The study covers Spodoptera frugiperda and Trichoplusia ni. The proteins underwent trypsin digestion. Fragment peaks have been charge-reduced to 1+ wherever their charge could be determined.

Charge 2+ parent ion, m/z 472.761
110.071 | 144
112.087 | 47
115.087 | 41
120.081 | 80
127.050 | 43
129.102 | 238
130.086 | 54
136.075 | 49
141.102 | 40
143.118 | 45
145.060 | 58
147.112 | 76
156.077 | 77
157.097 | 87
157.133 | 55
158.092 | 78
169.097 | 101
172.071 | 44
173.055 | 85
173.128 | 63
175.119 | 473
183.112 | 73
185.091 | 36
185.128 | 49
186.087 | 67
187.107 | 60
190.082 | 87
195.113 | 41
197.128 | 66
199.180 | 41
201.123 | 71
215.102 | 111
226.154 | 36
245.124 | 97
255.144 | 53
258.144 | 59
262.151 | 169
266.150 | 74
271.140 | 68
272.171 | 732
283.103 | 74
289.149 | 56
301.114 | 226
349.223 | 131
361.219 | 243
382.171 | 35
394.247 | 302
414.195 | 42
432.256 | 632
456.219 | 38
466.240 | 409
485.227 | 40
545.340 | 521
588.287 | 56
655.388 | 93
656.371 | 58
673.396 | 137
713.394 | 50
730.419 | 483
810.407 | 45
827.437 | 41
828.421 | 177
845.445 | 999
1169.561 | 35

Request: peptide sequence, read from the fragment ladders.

Precursor at m/z 472.761 and 2+, hence neutral mass 943.507 Da.

y series, C-terminal end first, starting from the mass of water plus a proton (19.018):
y1 175.119: +156.101 = R
y2 262.151: +87.032 = S
y3 361.219: +99.068 = V
y4 432.256: +71.037 = A
y5 545.340: +113.084 = L/I
y6 673.396: +128.056 = Q
y7 730.419: +57.023 = G
y8 845.445: +115.026 = a gap consistent with D
Spacing between the final y ion and MH+: 99.07 = V

These singly charged ions give only part of the sequence: V[115.026 Da]GQLAVSR. Mass does not tell L from I, so L stands for either.

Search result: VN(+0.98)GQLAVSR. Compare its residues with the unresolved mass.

115.026 = N(+0.98) (calculated 115.027)
Whole peptide: calculated 943.509 Da, measured 943.507.

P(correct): 99%
Peak annotations: 112.087 (R-NH3 immonium); 145.060 (internal N(+0.98)G-CO); 157.133 (internal LA-CO); 158.092 (y1-NH3); 173.055 (internal N(+0.98)G); 175.119 (y1); 185.128 (internal LA); 186.087 (internal GQ); 187.107 (a2); 215.102 (b2); 245.124 (y2-NH3); 258.144 (internal AVS); 262.151 (y2); 301.114 (internal N(+0.98)GQ); 361.219 (y3); 382.171 (b4-H2O); 414.195 (internal N(+0.98)GQL); 432.256 (y4); 545.340 (y5); 655.388 (y6-H2O); 656.371 (y6-NH3); 673.396 (y6); 713.394 (y7-NH3); 730.419 (y7); 827.437 (y8-H2O); 828.421 (y8-NH3); 845.445 (y8)